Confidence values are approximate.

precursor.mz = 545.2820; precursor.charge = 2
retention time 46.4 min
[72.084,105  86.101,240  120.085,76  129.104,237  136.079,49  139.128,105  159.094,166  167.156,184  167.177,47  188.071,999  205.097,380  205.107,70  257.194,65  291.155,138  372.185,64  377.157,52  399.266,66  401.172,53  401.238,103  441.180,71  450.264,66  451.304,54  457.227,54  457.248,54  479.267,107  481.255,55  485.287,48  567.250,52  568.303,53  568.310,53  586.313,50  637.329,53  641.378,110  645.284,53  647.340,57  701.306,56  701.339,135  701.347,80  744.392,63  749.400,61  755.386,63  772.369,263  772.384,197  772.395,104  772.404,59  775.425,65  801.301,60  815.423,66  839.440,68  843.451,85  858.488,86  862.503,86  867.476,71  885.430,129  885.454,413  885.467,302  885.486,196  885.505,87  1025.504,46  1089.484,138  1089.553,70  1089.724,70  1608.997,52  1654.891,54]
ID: KENITDAIW
Reliability: 99%
Mods: none | Precursor mass error: -0.7 ppm | Cleavages seen: 5 of 8 | From protein: Nuclear pore complex protein Nup133 (NUP133, Q8WUM0) | Residues: 317-325 | Protein's organism: Homo sapiens | Observed mass: 1088.549 Da
Identified fragments: 205.10 is y1+; 372.19 is b3+; 586.31 is b5+; 701.35 is b6+; 772.38 is b7+; 885.47 is b8+; 568.31 is b5-H2O+; 744.39 is a7+; 1089.55 is p+; 159.09 is immonium W

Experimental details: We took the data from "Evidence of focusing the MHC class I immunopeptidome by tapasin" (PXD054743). Material from Homo sapiens was analysed. Conditions of this sample: strain: LCL 721.220; material: B-lymphoblast cell line; genotype: HLA-B*44:02 with tapasin; extract: MHC class I immunoaffinity purified peptides, acid eluted; fraction: 2. No protease was added before measurement. The measurements were made on TripleTOF 5600.